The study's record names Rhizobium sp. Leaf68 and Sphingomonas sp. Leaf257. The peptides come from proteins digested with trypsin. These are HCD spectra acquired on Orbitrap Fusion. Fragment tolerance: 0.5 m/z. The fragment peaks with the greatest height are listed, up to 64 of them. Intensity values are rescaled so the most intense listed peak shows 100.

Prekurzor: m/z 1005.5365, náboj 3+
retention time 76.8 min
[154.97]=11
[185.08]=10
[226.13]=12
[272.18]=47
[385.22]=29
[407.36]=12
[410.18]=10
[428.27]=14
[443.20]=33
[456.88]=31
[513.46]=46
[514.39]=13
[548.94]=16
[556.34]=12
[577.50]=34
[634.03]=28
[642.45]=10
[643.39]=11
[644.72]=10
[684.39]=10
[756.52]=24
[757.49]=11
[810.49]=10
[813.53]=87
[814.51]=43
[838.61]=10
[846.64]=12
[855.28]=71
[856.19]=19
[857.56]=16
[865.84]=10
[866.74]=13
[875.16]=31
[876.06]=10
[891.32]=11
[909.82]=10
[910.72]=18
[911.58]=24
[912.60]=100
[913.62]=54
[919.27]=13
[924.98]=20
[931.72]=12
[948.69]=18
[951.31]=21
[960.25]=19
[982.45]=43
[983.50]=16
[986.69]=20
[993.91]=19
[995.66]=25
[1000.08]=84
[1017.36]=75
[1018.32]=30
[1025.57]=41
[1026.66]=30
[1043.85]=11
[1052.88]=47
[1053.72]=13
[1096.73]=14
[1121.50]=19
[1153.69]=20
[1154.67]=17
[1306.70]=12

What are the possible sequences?
ATATTGTGIHAPVQPSEELGAIVGNEKLPR (high)

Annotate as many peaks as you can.
- 226.13: b3-H2O
- 272.18: y2
- 385.22: y3
- 407.36: y7²⁺
- 428.27: b5-H2O
- 513.46: y4
- 514.39: y4+i
- 548.94: y10²⁺
- 577.50: y11²⁺
- 634.03: y12²⁺
- 642.45: y5
- 643.39: b8-H2O
- 756.52: y6
- 757.49: y6+i
- 810.49: b17²⁺
- 813.53: y7
- 814.51: y7+i
- 855.28: y16²⁺
- 857.56: y25³⁺
- 875.16: b18²⁺
- 911.58: b10
- 912.60: y8
- 913.62: y8+i
- 919.27: y17²⁺
- 931.72: b19²⁺
- 960.25: b20²⁺
- 982.45: b11
- 983.50: b11+i
- 986.69: b21-H2O²⁺
- 995.66: b21²⁺
- 1017.36: y19²⁺
- 1025.57: y9
- 1026.66: y9+i
- 1052.88: y20²⁺
- 1096.73: y10
- 1121.50: y21²⁺ or b24-H2O²⁺
- 1153.69: y11
- 1154.67: y11+i
- 1306.70: b14

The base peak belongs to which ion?
m/z 912.60, ion y8, the last 8 residues (VGNEKLPR), charge 1+.

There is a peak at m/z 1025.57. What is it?
The peak at m/z 1025.57 is y9: the last 9 residues (IVGNEKLPR), charge 1+.

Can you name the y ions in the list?
y2, y3, y4, y5, y6, y7, y8, y9, y10, y11, y12, y16, y17, y19, y20 and y25.

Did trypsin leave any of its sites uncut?
Yes; the enzyme missed 1, after K27.